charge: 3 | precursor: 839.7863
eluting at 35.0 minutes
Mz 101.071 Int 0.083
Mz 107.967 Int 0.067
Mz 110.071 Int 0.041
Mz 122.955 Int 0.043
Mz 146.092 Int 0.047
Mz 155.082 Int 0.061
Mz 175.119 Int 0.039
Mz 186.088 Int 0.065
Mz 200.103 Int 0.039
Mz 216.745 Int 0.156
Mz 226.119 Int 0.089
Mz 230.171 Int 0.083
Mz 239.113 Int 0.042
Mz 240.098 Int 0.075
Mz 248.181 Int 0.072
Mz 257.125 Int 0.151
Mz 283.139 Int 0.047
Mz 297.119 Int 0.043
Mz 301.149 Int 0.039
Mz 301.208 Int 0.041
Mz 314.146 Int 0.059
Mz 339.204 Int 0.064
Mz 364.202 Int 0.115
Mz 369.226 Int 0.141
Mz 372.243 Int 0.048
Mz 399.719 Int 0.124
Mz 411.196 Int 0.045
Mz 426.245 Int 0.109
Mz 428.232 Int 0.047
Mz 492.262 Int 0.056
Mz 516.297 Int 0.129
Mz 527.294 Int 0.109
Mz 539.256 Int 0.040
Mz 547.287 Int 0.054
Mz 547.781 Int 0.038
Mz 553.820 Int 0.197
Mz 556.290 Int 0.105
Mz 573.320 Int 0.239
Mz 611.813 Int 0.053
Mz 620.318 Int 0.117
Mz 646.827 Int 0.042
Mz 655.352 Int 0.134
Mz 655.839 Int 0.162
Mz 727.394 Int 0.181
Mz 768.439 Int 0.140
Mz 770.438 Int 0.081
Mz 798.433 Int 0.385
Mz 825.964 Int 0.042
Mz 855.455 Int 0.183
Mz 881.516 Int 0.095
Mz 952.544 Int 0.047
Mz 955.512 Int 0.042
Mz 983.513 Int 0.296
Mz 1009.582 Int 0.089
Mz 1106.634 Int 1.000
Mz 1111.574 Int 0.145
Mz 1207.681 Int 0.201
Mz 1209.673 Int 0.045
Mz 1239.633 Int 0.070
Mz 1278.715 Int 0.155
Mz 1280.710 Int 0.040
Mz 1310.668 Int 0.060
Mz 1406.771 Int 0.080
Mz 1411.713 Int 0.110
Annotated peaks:
| m/z | ion |
|---|---|
| 175.12 | y1 +R |
| 369.23 | y3 +PP |
| 426.25 | y4 +G |
| 527.29 | y5 +T |
| 655.35 | y6 +Q |
| 768.44 | y7 +L |
| 881.52 | y8 +L |
| 1009.58 | y10 +GA |
| 1106.63 | y11 +P |
| 553.82 | y11++ |
| 1207.68 | y12 +T |
| 1278.72 | y13 +A |
| 1406.77 | y14 +Q |
| 301.21 | b1 +[TMT6plex]-A |
| 372.24 | b2 +A |
| 516.30 | b4 +GS |
| 573.32 | b5 +G |
| 727.39 | b7 +PG |
| 798.43 | b8 +A |
| 855.46 | b9 +G |
| 983.51 | b10 +Q |
| 1111.57 | b11 +Q |
| 1239.63 | b12 +Q |
| 1310.67 | b13 +A |
| 1411.71 | b14 +T |
| 770.44 | a8 |
| 955.51 | a10 |
| 155.08 | internal-GP |
| 186.09 | internal-GQ |
| 200.10 | internal-QA |
| 226.12 | internal-PGA |
| 257.13 | internal-QQ |
| 283.14 | internal-GPGA |
| 301.15 | internal-QAT |
| 314.15 | internal-GQQ |
| 339.20 | internal-PGAL |
| 411.20 | internal-PGAGQ |
| 539.26 | internal-PGAGQQ |
| 101.07 | imm Q |
| 230.17 | whole tag |
Sequences that fit:
  [TMT6plex]-AAGSGPGAGQQQATPGALLQTGPPR (99%)
Elemental formula: C104[13C]4H178N33[15N]O35
Error: +2.9 ppm
Explained intensity: 76%
Source protein: U5 small nuclear ribonucleoprotein 40 kDa protein (Snrnp40, D4A944)
Protein positions: 70-94
Measured neutral mass: 2516.337 Da
Peptide ends: one end was not made by the enzyme

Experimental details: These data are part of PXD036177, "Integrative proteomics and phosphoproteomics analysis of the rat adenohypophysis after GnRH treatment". Sample origin: Rattus norvegicus. Sample details: material: adenohypophysis; multiplexed conditions: negative control and GnRH (gonadorelin) treated. The digesting enzyme was trypsin. For these measurements the instrument was Q Exactive HF and fragmentation was done by HCD.